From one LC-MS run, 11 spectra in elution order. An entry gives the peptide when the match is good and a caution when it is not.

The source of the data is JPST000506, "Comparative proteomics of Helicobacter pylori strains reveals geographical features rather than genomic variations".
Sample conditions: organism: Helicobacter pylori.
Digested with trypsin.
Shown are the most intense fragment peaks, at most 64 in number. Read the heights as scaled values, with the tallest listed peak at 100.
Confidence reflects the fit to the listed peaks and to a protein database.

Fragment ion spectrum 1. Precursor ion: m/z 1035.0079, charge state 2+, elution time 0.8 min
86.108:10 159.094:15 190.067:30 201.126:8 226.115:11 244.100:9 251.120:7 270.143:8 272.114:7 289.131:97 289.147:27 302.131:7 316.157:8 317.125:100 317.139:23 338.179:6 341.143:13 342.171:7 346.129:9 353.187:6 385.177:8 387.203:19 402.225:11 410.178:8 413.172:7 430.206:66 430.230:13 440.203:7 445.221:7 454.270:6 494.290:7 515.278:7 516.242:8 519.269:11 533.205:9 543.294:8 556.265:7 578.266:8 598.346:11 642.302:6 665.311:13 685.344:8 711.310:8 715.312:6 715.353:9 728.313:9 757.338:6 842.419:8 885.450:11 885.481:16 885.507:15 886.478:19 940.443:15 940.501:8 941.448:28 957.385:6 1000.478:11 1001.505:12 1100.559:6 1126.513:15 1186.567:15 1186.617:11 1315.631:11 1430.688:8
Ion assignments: y2 +YR 338.179, y4 +FL 598.346, y7 +SLS 885.481, y10 +SVD 1186.617, y11 +E 1315.631, y12²⁺ +N 715.353, b2 +[+57.0215]-C[+57.0215]V 317.125, b3 +L 430.206, b4 +L 543.294, a1 190.067, a2 289.131, a3 402.225, internal SVD 302.131, internal PNE 341.143
Hits:
* [+57.0215]-C[+57.0215]VLLPNESVDSLSFLYR (0.75)
* another sequence or form (0.25)

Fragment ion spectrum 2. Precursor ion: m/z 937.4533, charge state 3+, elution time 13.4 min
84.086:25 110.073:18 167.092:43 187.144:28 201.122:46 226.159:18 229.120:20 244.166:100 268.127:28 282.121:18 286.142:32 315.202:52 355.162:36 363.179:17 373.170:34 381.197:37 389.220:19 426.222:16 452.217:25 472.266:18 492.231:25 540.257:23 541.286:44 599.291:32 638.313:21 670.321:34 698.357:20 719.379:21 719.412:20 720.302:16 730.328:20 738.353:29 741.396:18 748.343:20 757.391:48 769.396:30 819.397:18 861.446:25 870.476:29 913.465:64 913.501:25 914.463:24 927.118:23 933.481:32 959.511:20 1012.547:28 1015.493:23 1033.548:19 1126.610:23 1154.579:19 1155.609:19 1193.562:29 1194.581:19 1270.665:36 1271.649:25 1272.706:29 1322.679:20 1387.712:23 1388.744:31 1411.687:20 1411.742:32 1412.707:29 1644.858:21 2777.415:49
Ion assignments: no assignments
Hits: unidentified

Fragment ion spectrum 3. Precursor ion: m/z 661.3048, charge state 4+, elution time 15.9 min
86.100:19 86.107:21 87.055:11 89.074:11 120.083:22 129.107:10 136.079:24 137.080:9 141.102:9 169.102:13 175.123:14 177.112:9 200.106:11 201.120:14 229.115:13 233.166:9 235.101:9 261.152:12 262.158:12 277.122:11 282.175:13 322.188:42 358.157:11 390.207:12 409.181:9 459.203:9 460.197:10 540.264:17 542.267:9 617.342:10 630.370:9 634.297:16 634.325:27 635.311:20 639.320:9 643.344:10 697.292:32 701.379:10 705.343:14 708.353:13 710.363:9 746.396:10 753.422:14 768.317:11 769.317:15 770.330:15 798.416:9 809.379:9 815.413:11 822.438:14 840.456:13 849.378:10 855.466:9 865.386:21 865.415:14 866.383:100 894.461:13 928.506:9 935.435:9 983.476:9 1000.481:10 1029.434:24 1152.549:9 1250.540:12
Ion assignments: no assignments
Hits: unassigned

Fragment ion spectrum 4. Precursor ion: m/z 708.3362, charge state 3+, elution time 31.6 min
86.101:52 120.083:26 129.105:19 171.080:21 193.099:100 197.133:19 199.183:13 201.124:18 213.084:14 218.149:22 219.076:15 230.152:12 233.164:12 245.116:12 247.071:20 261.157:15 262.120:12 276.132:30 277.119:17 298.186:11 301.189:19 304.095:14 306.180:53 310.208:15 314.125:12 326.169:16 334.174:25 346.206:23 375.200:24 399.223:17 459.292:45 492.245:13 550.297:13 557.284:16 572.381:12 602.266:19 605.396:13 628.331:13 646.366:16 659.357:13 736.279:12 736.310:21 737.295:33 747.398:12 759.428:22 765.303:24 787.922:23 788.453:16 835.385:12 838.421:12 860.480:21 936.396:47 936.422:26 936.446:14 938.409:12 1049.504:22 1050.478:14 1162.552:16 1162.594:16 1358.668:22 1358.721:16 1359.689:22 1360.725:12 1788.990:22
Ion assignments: no assignments
Hits: unknown

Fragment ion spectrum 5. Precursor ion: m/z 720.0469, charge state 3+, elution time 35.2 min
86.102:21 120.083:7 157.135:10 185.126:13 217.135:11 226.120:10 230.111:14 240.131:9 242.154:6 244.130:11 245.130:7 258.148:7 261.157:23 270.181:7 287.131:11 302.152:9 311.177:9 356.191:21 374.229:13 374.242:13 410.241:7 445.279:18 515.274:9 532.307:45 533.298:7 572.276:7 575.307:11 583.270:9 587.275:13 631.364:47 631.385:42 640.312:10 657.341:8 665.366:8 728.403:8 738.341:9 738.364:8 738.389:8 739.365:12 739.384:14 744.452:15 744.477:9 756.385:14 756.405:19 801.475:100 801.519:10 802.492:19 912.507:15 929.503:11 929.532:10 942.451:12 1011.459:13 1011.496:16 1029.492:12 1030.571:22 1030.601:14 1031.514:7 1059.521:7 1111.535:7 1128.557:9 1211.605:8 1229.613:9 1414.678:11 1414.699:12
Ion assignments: y2 +NK 261.157, y3 +L 374.242, y4 +A 445.279, y5 +S 532.307, y6 +V 631.385, y7 +I 744.452, y8 +G 801.475, y9 +Q 929.532, y10 +T 1030.601, b2 +AI 185.126, b3 +G 242.154, b4 +N 356.191, b7 +PFG 657.341, b8 +V 756.405, b10 +GE 942.451, b11 +S 1029.492, b12 +V 1128.557, b13 +T 1229.613, b15 +QG 1414.699, y2-NH3 244.130, y5-NH3 515.274, y5-NH3²⁺ 258.148, y9-NH3 912.507, b7-NH3 640.312, b8-H2O 738.389, b8-NH3 739.384, b11-H2O 1011.496, b12-NH3 1111.535, b13-H2O 1211.605, a2 157.135, a8 728.403, internal TQ 230.111, internal PF 245.130, internal GIV 270.181, internal PFG 302.152, immonium F 120.083
Hits:
* AIGNPFGVGESVTQGIVSALNK (0.99)

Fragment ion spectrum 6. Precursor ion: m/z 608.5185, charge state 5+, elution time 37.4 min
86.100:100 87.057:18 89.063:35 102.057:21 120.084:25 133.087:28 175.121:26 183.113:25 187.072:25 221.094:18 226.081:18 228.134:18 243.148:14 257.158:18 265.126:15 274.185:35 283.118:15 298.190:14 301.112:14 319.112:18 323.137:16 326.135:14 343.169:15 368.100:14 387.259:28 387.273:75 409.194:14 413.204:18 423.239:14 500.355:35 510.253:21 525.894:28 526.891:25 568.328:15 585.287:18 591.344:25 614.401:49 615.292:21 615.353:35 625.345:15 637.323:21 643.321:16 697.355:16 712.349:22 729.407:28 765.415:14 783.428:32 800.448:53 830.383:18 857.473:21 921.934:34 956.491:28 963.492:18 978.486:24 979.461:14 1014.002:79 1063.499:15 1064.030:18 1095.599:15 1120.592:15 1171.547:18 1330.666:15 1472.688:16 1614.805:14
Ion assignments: y1 +R 175.121, y2 +V 274.185, y3 +L 387.273, y4 +I 500.355, y5 +N 614.401, y7 +GE 800.448, b6 712.349, b8 +PF 956.491, b15²⁺ 921.934, b16²⁺ +I 978.486, b17²⁺ +A 1014.002, y2-NH3 257.158, y7-NH3 783.428, b12-H2O 1472.688, immonium N 87.057
Hits:
* [+57.0215]-SPLDNKPFEEYLHSQIAVIGENILVR (0.35)
* another sequence or form (0.65)

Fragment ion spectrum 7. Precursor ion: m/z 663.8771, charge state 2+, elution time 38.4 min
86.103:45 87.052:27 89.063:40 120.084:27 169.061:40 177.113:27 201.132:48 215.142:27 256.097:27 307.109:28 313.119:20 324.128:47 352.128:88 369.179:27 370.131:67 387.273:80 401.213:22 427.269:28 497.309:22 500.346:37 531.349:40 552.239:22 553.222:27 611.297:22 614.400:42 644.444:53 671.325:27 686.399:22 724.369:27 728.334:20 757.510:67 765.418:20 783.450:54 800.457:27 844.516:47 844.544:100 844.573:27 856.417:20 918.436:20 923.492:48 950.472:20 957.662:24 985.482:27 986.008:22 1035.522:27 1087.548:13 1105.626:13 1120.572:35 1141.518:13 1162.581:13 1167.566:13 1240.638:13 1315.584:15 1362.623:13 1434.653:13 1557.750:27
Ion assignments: y5 531.349, y6 +L 644.444, y7 +I 757.510, y8 +S 844.544, b2 +AN[-17.0265] 169.061, b3 +S 256.097, b4 +N 370.131, b4-H2O 352.128, b6-H2O 552.239, b6-NH3 553.222
Hits:
* AN[-17.0265]SNLSILSLLAK (0.70)
* another sequence or form (0.30)

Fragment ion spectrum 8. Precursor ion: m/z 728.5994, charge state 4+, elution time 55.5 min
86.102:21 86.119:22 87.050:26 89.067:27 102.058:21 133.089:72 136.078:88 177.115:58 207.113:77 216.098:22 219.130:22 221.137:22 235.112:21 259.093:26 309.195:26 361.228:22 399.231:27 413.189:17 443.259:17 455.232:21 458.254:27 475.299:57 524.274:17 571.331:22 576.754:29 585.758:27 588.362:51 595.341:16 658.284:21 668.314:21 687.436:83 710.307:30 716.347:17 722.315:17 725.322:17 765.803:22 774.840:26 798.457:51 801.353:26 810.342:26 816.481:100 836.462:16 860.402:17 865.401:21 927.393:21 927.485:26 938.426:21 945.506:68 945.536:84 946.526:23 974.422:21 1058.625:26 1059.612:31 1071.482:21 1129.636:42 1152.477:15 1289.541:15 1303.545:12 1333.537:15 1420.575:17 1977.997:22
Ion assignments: y5 588.362, y6 +V 687.436, y7 +E 816.481, y8 +E 945.536, y9 +L 1058.625, y10 +A 1129.636, b2 +YA 235.112, b9 1071.482, b11 +TM 1303.545, b16²⁺ 927.393, y4-NH3 458.254, y7-H2O 798.457, a2 207.113, immonium Y 136.078
Hits:
* YAPLSDEH[+57.0215]TTMTYSQALEEVLNTLK (0.20)
* [+57.0215]-YAPLSDEHTTMTYSQALEEVLNTLK (0.05)
* another sequence or form (0.75)
The peaks do not settle the modification site.

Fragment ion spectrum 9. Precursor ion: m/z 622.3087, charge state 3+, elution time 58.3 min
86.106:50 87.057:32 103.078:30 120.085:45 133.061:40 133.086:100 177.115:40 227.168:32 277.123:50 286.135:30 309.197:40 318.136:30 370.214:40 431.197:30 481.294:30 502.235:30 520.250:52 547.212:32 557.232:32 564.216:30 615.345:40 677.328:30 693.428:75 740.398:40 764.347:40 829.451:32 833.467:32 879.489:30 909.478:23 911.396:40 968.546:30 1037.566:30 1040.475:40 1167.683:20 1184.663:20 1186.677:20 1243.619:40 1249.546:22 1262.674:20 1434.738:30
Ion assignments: y1 +N 133.061, y3 +NA 318.136, y6 +LAL 615.345, b3 +EGV 286.135, b7 764.347, b9 +FE 1040.475, b13 1434.738, b4-H2O 431.197
Hits:
* EGVYDLSFEPILALNAN (0.85)
* another sequence or form (0.15)

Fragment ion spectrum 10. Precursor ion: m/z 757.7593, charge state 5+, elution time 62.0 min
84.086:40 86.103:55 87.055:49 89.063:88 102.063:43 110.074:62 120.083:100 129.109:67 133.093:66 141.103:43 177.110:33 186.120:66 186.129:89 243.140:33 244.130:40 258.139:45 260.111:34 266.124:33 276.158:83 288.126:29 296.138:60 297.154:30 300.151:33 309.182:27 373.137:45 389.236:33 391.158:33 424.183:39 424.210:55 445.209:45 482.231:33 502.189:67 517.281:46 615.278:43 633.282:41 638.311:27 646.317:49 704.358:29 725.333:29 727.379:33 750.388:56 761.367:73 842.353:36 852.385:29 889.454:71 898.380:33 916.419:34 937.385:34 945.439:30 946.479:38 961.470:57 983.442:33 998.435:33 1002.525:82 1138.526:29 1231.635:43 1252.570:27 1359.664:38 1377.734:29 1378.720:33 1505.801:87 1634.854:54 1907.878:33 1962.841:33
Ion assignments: y2 +EK 276.158, y3 +L 389.236, y7 761.367, y8 +K 889.454, y8³⁺ 297.154, y12 1377.734, y14 +GA 1505.801, y15 +E 1634.854, b3 +GVS 244.130, b7 750.388, b11 1138.526, b24³⁺ 852.385, y3-H2O²⁺ 186.120, b18-NH3²⁺ 945.439, internal DEGA 373.137, internal GAFD 391.158, immonium H 110.074, immonium F 120.083
Hits:
* GVSAH[+57.0215]QITTGEAC[+57.0215]HLEASMIEGAFDLLKDEGALEK (0.30)
* another sequence or form (0.70)

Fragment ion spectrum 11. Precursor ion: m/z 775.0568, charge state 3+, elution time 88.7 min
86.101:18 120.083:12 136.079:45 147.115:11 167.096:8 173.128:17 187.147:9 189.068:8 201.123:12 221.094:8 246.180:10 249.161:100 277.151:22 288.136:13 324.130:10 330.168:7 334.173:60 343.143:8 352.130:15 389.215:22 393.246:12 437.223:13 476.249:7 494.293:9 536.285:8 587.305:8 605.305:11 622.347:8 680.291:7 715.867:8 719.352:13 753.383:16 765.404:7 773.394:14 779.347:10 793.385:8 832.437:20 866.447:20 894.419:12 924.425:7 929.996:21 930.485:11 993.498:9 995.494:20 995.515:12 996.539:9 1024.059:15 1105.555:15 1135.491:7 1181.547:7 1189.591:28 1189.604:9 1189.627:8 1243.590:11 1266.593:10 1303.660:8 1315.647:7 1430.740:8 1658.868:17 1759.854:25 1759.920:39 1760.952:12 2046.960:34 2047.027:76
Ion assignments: y1 +K 147.115, y2 +V 246.180, y3 +F 393.246, y4 +T 494.293, y5 +Q 622.347, y6 +M 753.383, y8 +EI 995.515, y9 +H[+57.0215] 1189.604, y11 +QI 1430.740, y11²⁺ 715.867, y12²⁺ +D 773.394, y13 +L 1658.868, y14 +T 1759.920, y15²⁺ +V 929.996, y17 +GM 2047.027, y18²⁺ +Y 1105.555, b2 +LY 277.151, b3 +G 334.173, a2 249.161, internal VT-CO 173.128, internal GM 189.068, internal VT 201.123, internal GMV 288.136, internal H[+57.0215]E 324.130, internal TLD 330.168, internal YGM 352.130, internal QTFV 476.249, immonium F 120.083, immonium Y 136.079
Hits:
* LYGMVTLDQIH[+57.0215]EIMQTFVK (0.70)
* another sequence or form (0.30)